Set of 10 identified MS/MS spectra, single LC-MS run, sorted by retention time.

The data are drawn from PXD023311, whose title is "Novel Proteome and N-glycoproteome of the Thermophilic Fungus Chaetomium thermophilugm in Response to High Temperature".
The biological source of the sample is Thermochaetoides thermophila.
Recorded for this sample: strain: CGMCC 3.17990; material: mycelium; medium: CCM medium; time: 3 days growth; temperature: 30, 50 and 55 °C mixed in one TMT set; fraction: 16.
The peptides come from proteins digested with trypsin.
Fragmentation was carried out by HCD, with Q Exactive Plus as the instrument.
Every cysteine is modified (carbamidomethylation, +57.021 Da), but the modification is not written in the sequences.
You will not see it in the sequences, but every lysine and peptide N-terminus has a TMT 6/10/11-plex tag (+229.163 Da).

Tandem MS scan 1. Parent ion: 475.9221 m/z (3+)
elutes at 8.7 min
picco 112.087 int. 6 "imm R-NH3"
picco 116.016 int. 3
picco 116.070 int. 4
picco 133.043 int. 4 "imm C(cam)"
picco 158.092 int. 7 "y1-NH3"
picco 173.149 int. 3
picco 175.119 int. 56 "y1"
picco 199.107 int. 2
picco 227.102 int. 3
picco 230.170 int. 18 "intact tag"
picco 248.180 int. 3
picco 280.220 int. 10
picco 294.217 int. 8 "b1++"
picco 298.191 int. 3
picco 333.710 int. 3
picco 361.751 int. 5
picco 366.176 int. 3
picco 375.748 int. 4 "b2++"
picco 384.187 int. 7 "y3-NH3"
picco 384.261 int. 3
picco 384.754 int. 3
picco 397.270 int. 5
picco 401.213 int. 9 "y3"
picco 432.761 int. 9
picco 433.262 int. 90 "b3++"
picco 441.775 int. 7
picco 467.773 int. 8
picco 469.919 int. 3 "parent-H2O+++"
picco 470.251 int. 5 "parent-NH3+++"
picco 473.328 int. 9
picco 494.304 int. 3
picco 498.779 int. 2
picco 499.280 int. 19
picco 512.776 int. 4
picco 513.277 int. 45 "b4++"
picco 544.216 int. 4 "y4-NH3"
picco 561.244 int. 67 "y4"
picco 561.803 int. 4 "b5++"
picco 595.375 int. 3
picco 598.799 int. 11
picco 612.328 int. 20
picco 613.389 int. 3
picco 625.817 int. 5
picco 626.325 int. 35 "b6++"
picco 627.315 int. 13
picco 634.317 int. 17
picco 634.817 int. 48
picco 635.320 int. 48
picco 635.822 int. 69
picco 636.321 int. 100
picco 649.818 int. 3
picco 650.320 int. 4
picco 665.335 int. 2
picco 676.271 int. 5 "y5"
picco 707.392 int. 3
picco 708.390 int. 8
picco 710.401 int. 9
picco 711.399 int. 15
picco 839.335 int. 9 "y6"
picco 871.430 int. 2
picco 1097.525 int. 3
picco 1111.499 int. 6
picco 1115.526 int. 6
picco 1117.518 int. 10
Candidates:
1. KYDCPER 99%
Theoretical neutral mass: 1424.7488 Da; Protein: Branchpoint-bridging protein (CTHT_0068240, G0SH06); Location: 316-322; Organism: Chaetomium thermophilum; Neutral mass: 1424.744 Da; Stretches of unproven order: none

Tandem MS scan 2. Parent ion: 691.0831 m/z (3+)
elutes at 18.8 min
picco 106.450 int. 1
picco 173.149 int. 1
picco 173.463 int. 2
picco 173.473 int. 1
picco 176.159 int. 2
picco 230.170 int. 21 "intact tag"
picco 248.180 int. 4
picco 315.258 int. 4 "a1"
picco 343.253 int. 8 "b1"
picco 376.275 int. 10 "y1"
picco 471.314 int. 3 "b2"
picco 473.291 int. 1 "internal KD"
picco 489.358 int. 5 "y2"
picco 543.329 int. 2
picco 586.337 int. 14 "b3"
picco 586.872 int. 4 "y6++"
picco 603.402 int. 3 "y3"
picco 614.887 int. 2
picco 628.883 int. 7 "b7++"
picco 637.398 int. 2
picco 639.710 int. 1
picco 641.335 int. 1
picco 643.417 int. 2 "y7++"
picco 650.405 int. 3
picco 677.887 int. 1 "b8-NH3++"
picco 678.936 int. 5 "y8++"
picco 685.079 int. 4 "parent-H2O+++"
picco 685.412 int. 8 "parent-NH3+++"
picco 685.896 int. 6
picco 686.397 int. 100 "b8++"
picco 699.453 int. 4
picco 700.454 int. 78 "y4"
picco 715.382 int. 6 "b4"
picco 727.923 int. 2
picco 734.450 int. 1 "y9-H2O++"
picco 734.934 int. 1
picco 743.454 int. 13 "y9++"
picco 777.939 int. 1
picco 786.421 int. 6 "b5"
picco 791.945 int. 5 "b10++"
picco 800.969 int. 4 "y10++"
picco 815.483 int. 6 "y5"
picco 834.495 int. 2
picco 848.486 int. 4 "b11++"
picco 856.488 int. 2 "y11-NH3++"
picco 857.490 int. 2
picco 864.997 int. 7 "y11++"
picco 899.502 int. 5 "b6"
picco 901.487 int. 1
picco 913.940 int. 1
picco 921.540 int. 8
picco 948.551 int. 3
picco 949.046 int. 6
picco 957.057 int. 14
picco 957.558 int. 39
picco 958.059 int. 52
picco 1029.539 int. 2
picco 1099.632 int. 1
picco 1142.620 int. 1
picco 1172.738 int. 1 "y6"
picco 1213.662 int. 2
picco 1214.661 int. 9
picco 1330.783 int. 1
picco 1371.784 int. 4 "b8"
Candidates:
1. LQDEAIKDPNIK 99%
Theoretical neutral mass: 2070.2293 Da; Protein: Small ribosomal subunit protein uS10m (CTHT_0022500, G0S4E2); Location: 391-402; Organism: Chaetomium thermophilum; Neutral mass: 2070.227 Da; Stretches of unproven order: none

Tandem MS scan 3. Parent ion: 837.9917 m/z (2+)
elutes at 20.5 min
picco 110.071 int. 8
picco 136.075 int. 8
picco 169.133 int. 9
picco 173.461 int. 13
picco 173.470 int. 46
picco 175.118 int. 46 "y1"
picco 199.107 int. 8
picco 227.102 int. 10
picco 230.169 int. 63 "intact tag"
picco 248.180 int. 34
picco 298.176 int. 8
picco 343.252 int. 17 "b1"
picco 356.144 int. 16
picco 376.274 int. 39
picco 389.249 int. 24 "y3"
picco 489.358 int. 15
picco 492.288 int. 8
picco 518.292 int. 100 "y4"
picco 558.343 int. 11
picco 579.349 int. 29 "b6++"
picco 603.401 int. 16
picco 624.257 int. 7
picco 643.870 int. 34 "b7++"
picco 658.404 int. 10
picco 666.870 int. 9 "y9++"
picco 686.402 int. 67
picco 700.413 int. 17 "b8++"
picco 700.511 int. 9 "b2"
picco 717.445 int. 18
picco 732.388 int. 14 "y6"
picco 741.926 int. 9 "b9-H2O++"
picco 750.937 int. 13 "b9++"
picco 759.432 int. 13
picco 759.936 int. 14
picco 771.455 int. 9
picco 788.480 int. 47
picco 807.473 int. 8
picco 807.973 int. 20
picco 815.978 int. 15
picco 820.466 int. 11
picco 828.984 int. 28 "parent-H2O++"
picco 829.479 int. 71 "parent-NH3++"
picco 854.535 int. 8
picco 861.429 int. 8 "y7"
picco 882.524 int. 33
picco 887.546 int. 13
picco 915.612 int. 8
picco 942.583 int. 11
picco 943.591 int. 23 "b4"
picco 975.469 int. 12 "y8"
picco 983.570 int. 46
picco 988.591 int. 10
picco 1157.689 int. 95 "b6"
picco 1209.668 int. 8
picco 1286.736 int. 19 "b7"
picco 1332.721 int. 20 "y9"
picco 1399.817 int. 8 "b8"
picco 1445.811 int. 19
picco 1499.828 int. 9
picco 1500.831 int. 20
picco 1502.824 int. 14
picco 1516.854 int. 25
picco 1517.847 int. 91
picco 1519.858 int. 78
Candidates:
1. LKNEVDELTR 99%
Theoretical neutral mass: 1673.9718 Da; Protein: Putative calcium ion binding protein (CTHT_0015240, G0S1Y0); Location: 680-689; Organism: Chaetomium thermophilum; Neutral mass: 1673.969 Da; Stretches of unproven order: V5-D6

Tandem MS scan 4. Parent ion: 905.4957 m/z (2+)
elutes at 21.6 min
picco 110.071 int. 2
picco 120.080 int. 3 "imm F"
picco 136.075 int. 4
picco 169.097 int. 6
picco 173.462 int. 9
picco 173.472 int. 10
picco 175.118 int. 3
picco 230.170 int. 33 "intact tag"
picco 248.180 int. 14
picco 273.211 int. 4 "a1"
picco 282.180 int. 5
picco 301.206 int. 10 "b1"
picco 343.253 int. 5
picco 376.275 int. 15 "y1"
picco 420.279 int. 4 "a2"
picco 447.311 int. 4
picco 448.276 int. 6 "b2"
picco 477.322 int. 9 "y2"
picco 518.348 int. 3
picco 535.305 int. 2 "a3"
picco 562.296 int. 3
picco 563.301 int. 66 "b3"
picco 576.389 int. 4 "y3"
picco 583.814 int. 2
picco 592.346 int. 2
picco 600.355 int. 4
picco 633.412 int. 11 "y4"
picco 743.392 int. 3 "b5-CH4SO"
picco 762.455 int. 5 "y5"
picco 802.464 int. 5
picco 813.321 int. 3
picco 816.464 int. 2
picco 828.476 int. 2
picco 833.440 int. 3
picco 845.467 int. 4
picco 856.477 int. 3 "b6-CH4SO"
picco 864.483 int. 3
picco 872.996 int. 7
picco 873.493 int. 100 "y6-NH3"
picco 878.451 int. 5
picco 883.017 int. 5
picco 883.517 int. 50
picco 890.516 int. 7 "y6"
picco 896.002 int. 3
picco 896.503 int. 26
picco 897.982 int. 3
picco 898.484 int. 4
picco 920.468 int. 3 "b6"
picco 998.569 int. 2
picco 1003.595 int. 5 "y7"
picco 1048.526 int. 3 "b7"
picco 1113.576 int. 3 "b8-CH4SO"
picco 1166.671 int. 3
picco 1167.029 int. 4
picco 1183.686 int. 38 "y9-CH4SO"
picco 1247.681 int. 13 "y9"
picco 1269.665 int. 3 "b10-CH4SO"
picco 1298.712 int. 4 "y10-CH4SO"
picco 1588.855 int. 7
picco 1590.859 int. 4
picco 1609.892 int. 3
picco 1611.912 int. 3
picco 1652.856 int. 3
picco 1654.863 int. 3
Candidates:
1. AFDPM[Oxidation]IQEGVTK 99%
Theoretical neutral mass: 1808.9748 Da; Protein: Glutathione reductase (CTHT_0001910, G0RZ70); Location: 215-226; Organism: Chaetomium thermophilum; Neutral mass: 1808.977 Da; Stretches of unproven order: P4-M5

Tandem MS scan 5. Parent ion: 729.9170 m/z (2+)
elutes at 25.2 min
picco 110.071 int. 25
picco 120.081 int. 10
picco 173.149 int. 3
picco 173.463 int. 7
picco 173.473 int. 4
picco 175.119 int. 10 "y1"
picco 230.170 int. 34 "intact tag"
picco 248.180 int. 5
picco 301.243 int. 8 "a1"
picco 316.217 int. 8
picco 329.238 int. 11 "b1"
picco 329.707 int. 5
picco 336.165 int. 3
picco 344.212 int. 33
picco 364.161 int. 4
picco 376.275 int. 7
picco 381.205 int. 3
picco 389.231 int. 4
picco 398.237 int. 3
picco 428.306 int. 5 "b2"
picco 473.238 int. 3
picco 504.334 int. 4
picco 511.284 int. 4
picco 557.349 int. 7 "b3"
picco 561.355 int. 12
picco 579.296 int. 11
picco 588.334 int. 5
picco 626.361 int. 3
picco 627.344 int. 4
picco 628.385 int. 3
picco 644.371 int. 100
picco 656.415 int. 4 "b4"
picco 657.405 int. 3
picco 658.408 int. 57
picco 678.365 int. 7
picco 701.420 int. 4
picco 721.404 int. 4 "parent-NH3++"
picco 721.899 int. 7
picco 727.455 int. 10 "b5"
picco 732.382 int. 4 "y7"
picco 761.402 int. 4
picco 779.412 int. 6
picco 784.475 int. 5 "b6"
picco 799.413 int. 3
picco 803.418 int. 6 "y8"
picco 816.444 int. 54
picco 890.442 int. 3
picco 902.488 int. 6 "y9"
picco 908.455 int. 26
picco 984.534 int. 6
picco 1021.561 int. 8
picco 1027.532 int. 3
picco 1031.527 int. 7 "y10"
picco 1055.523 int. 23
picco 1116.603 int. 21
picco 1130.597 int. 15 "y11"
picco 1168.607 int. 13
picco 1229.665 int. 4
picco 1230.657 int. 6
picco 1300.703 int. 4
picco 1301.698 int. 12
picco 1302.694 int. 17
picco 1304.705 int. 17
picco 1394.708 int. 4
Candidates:
1. VVEVAGLGCIGR 90%
Theoretical neutral mass: 1457.8227 Da; Protein: Actin-related protein 2/3 complex subunit 5 (CTHT_0005540, G0RY60); Location: 187-198; Organism: Chaetomium thermophilum; Neutral mass: 1457.819 Da; Stretches of unproven order: L7-G11
Probable second peptide in the scan: AYDVTEFLPEHPGGAK, charge 3, m/z 730.39; its peaks: 376.28: y1 | 504.33: y3 | 561.36: y4 | 579.30: b3 | 658.41: y5 | 678.37: b4 | 779.41: b5 | 908.46: b6 | 1021.56: y8 | 1055.52: b7 | 1168.61: b8 | 1394.71: b10

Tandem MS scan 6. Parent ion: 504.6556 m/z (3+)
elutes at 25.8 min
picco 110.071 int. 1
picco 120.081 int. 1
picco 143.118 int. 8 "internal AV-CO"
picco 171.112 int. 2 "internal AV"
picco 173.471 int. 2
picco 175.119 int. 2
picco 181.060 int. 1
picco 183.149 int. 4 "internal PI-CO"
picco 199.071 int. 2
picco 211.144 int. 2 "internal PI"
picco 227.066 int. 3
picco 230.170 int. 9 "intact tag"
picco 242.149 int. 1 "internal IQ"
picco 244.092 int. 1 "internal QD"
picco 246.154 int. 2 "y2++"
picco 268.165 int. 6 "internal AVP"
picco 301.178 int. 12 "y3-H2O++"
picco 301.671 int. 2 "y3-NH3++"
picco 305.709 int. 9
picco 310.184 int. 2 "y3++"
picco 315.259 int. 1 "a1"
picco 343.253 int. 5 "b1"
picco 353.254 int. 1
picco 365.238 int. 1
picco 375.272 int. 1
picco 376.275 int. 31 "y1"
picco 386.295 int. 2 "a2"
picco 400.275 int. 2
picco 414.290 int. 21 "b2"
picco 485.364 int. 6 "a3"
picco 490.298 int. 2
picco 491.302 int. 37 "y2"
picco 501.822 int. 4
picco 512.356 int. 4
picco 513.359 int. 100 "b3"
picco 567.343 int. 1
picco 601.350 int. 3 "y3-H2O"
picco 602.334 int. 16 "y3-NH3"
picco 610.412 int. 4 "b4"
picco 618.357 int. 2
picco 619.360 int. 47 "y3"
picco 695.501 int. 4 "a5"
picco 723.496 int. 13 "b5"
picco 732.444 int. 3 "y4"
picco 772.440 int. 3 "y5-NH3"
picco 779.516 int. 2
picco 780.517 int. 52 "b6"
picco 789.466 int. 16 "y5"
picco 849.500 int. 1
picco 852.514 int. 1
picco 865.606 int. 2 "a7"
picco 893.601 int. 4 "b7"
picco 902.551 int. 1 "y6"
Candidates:
1. LAVPIGIQDK 99%
Theoretical neutral mass: 1510.9489 Da; Protein: Importin N-terminal domain-containing protein (CTHT_0068110, G0SGZ5); Location: 101-110; Organism: Chaetomium thermophilum; Neutral mass: 1510.945 Da; Stretches of unproven order: none

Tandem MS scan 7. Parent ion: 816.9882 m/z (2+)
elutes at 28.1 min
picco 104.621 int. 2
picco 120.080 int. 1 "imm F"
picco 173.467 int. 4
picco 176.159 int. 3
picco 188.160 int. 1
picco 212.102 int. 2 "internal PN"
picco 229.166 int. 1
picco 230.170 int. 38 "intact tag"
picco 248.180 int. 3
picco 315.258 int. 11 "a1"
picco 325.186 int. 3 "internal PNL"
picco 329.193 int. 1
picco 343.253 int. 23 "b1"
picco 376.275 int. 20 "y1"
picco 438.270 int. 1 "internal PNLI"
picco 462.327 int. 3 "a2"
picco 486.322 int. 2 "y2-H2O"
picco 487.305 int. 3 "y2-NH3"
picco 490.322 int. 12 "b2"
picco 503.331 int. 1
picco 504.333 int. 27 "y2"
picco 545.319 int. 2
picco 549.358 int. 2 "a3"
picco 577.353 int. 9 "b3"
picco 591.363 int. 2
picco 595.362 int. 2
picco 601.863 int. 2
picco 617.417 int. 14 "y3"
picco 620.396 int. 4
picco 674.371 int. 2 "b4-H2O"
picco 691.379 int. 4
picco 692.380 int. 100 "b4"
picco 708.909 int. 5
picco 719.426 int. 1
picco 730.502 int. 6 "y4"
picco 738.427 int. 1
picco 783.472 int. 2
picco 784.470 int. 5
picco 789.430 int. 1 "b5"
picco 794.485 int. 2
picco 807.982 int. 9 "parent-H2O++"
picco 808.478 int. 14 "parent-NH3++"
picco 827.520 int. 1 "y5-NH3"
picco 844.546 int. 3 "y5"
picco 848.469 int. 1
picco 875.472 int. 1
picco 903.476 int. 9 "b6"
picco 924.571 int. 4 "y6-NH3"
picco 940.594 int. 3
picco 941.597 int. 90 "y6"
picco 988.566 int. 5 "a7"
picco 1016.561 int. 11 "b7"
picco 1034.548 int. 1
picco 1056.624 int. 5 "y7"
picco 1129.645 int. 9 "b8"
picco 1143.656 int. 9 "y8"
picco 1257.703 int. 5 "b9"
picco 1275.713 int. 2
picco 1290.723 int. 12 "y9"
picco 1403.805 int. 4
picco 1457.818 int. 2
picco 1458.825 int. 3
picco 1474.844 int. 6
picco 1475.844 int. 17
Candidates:
1. LFSDPNLIQK 99%
Theoretical neutral mass: 1631.9652 Da; Protein: Putative heat shock protein (CTHT_0055270, G0SBY8); Location: 138-147; Organism: Chaetomium thermophilum; Neutral mass: 1631.962 Da; Stretches of unproven order: none

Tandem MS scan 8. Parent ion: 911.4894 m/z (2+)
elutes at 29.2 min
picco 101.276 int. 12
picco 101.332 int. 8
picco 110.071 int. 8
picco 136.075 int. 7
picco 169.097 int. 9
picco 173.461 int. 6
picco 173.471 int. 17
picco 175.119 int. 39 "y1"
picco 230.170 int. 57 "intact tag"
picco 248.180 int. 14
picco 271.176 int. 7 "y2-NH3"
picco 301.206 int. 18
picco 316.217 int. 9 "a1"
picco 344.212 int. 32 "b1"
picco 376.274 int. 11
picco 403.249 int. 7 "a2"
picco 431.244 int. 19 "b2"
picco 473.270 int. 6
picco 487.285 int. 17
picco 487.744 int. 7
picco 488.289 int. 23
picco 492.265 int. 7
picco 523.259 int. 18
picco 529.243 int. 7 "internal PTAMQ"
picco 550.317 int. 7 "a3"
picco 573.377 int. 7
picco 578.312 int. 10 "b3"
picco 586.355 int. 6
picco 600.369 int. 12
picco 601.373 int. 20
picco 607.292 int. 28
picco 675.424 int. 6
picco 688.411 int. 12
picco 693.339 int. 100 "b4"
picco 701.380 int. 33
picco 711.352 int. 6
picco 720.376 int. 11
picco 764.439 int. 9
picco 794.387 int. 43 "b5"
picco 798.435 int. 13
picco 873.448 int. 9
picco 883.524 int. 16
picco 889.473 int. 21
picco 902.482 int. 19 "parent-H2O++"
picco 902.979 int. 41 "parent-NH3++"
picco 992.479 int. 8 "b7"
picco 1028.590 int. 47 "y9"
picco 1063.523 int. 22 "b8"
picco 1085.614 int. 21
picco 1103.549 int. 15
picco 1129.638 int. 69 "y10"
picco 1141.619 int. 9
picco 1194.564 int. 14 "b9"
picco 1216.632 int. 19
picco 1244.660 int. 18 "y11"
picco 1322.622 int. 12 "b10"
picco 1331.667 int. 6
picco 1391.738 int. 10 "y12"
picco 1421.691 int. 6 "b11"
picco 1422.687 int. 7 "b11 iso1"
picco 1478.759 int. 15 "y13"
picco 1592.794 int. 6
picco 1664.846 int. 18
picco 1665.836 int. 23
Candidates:
1. NSFDTPTAMQVILR 99%
Theoretical neutral mass: 1820.9658 Da; Protein: cysteine--tRNA ligase (CTHT_0064250, G0SEM2); Location: 612-625; Organism: Chaetomium thermophilum; Neutral mass: 1820.964 Da; Stretches of unproven order: P6-T7

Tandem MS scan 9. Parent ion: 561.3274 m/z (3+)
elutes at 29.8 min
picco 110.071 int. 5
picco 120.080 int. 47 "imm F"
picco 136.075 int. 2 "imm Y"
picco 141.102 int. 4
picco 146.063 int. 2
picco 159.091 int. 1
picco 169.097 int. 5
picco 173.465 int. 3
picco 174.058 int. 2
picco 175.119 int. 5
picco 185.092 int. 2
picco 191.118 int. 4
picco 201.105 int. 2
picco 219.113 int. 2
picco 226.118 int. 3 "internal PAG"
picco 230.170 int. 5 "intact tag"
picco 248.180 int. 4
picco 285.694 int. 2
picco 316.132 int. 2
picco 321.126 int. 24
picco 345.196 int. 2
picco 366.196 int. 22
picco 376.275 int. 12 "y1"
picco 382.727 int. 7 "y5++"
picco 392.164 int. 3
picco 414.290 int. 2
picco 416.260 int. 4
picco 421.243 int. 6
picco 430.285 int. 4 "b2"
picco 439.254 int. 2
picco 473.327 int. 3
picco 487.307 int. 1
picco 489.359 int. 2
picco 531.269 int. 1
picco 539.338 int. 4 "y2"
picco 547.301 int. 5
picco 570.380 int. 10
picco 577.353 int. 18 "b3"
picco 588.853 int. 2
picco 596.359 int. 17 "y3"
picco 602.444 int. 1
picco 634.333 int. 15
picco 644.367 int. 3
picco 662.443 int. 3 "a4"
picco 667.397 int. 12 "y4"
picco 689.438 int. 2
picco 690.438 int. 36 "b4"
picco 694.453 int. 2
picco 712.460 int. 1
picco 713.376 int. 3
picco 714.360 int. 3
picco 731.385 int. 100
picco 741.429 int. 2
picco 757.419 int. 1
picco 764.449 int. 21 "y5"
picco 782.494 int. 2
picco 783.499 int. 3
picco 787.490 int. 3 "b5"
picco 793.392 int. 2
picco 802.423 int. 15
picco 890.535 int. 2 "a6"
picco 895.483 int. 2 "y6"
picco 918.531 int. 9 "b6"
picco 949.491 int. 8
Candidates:
1. TVFLPMPAGYK 99%
Theoretical neutral mass: 1680.9679 Da; Protein: DNA-directed RNA polymerase III subunit RPC6 (CTHT_0055360, G0SBZ7); Location: 248-258; Organism: Chaetomium thermophilum; Neutral mass: 1680.960 Da; Stretches of unproven order: T1-V2
Probable second peptide in the scan: VDYGEFPDLGLAR, charge 3, m/z 560.96; its peaks: 175.12: y1 | 416.26: y4 | 644.37: y6 | 741.43: y7 | 793.39: b5

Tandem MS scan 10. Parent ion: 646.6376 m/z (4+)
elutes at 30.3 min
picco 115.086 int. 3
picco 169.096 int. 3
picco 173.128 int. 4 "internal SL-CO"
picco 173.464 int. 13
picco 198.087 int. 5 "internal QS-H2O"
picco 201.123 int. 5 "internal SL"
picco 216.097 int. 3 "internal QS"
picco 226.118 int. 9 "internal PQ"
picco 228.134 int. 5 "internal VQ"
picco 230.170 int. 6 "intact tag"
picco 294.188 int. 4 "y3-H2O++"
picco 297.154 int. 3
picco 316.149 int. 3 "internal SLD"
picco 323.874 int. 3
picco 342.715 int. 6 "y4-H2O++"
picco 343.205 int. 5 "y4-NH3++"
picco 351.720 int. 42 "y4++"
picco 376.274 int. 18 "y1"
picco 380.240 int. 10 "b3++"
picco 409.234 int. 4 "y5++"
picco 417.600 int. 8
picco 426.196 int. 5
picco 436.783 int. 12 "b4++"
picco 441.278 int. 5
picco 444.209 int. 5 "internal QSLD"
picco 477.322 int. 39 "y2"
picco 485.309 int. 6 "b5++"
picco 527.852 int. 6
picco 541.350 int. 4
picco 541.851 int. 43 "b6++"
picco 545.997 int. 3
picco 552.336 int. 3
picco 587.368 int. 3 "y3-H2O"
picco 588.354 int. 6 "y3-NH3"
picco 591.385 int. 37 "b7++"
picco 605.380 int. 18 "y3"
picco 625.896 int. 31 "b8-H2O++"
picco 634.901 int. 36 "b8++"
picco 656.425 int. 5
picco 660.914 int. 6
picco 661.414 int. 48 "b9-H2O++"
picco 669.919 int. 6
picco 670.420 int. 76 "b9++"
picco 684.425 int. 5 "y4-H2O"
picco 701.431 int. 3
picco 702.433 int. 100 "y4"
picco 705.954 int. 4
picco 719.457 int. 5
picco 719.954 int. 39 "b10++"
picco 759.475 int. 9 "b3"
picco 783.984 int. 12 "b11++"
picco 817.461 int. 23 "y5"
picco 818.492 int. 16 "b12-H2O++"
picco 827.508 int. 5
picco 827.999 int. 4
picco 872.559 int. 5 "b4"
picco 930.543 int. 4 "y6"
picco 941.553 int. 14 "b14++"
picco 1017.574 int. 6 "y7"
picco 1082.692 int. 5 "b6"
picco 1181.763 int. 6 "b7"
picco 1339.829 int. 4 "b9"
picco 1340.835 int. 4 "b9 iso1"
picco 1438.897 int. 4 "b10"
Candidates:
1. KGDLPIVSAVQSLDPQTK 99%
Theoretical neutral mass: 2582.5252 Da; Protein: Uncharacterized protein (CTHT_0029880, G0S8H3); Location: 557-574; Organism: Chaetomium thermophilum; Neutral mass: 2582.521 Da; Stretches of unproven order: K1-D3